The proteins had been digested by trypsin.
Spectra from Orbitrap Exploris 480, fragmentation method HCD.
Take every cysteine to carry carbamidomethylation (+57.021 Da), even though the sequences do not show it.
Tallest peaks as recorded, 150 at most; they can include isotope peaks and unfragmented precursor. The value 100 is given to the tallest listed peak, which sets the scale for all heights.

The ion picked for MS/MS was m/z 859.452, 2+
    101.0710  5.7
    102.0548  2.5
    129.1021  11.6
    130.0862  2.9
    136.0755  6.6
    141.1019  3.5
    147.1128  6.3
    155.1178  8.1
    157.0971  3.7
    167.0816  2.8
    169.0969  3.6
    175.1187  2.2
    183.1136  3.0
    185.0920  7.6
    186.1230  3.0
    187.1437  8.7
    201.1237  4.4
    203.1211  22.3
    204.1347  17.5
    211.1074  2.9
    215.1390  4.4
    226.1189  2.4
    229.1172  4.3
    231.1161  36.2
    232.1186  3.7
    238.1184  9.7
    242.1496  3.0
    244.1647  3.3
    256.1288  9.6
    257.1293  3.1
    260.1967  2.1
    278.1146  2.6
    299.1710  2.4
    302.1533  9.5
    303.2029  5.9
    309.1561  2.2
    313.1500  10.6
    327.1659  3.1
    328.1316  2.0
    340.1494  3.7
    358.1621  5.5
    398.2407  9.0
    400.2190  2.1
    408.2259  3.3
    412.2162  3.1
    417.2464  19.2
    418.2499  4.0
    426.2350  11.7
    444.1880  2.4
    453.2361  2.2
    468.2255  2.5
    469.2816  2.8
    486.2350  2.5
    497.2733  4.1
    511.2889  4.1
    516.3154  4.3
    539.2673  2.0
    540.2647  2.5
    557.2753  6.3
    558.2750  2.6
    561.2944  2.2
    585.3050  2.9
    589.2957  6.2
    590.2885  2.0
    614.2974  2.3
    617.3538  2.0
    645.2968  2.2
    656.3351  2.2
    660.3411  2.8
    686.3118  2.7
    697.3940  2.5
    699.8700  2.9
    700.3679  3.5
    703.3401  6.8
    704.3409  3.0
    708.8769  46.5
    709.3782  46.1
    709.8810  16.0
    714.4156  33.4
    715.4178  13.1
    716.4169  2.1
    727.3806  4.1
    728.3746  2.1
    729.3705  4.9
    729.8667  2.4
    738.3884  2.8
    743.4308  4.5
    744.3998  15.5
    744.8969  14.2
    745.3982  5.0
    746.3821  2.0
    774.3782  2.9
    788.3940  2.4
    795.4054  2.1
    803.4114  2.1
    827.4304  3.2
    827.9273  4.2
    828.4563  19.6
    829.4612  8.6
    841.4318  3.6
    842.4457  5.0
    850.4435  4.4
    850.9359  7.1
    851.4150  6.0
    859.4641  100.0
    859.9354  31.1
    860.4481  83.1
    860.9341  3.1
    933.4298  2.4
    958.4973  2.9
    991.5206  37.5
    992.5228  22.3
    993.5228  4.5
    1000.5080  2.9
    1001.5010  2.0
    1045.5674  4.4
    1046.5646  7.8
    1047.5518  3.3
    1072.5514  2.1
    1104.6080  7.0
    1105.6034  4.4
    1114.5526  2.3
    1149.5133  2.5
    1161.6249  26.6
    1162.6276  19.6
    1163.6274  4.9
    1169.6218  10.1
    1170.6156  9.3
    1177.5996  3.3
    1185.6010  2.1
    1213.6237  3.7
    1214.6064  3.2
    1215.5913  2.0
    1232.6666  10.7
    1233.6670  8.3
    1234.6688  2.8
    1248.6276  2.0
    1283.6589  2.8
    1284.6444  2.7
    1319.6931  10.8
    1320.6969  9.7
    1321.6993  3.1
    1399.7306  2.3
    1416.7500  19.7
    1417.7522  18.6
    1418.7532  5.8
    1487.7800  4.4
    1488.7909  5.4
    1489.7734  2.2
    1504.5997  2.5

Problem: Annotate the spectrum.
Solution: 147.11 (y1), 204.13 (y2), 303.20 (y3), 417.25 (y4), 516.32 (y5), 714.42 (y7), 828.46 (y8), 991.52 (y9), 1104.61 (y10), 1161.62 (y11), 1232.67 (y12), 1319.69 (y13), 1416.75 (y14), 708.88 (y14^2), 1487.78 (y15), 744.40 (y15^2), 231.12 (b2), 302.15 (b3), 486.24 (b5), 557.28 (b6), 614.30 (b7), 727.38 (b8), 129.10 (y1-18), 130.09 (y1-17), 186.12 (y2-18), 400.22 (y4-17), 697.39 (y7-17), 1399.73 (y14-17), 699.87 (y14-18^2), 700.37 (y14-17^2), 468.23 (b5-18), 539.27 (b6-18), 203.12 (a2), 850.44 (p-18^2), 850.94 (p-17^2), 141.10 (int. AP-28), 157.10 (int. VG), 167.08 (int. PS-18), 169.10 (int. AP), 183.11 (int. TV-18), 185.09 (int. PS), 201.12 (int. TV), 238.12 (int. APS-18), 242.15 (int. AGI), 256.13 (int. APS), 278.11 (int. YN), 313.15 (int. NPT), 327.17 (int. APSA), 412.22 (int. NPTV), 426.24 (int. PSAGI), 511.29 (int. PTVNV), 589.30 (int. PSAGIY), 136.08 (imm. Y), 232.12 (b2 isotope), 257.13 (int. APS isotope), 418.25 (y4 isotope), 558.28 (b6 isotope), 709.38 (y14^2 isotope), 709.88 (y14^2 2nd isotope), 715.42 (y7 isotope), 716.42 (y7 2nd isotope), 744.90 (y15^2 isotope), 745.40 (y15^2 2nd isotope), 829.46 (y8 isotope), 992.52 (y9 isotope), 993.52 (y9 2nd isotope), 1105.60 (y10 isotope), 1162.63 (y11 isotope), 1163.63 (y11 2nd isotope), 1233.67 (y12 isotope), 1234.67 (y12 2nd isotope), 1320.70 (y13 isotope), 1321.70 (y13 2nd isotope), 1417.75 (y14 isotope), 1418.75 (y14 2nd isotope), 1488.79 (y15 isotope)

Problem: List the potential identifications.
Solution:
* VMAPSAGIYNPTVNVGK: 99%

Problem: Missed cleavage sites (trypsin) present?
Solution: Zero.

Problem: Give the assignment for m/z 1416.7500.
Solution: The ion observed at m/z 1416.7500 is y14. It represents the last 14 residues (PSAGIYNPTVNVGK), charge 1+.

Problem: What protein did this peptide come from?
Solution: TonB-dependent receptor (DWW10_01925, A0A412YLQ0, Bacteroides intestinalis), residues 742 to 758 (not unique: other genes encoding it, 2).

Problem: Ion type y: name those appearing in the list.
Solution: y1, y2, y3, y4, y5, y7, y8, y9, y10, y11, y12, y13, y14 and y15.